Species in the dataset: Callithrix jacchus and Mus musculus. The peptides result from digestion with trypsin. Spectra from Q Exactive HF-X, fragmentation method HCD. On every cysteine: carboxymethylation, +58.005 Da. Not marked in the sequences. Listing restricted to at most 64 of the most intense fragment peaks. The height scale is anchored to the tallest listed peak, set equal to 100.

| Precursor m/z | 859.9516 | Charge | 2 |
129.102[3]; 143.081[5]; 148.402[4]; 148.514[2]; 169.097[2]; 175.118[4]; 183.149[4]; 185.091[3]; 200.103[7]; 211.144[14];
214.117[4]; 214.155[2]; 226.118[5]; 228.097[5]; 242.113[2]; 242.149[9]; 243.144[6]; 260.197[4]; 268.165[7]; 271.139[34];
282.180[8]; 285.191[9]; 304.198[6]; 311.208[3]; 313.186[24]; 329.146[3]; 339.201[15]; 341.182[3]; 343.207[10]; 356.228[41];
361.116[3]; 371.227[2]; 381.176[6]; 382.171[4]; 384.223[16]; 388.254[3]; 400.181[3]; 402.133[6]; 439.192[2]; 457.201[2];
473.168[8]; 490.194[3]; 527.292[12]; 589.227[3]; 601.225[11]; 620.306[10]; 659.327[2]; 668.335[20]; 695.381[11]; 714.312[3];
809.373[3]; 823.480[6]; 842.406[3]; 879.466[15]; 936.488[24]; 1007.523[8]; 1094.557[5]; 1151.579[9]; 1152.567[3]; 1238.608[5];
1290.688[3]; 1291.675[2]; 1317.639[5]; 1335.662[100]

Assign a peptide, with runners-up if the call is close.
* AAAGLPSGSAGPSPAPSPAR - 90%

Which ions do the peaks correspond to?
175.118,y1+ +R
343.207,y3+ +PA
527.292,y5+ +PS
695.381,y7+ +PA
879.466,y9+ +PS
936.488,y10+ +G
1007.523,y11+ +A
1094.557,y12+ +S
1151.579,y13+ +G
1238.608,y14+ +S
1335.662,y15+ +P
668.335,y15++
143.081,b2+ +AA
214.117,b3+ +A
271.139,b4+ +G
384.223,b5+ +L
659.327,y15-H2O++
243.144,a4+
356.228,a5+
169.097,int(PA)
183.149,int(LP-CO)
185.091,int(PS)
200.103,int(AAG)
211.144,int(LP)
226.118,int(AGP)
242.113,int(PSG)
242.149,int(AGL)
268.165,int(GLP)
313.186,int(AAGL)
329.146,int(PSGS)
339.201,int(AGLP)
400.181,int(PSGSA)
457.201,int(PSGSAG)

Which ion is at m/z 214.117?
The identity of the m/z 214.117 peak is b3+: the first 3 residues (AAA), charge 1+.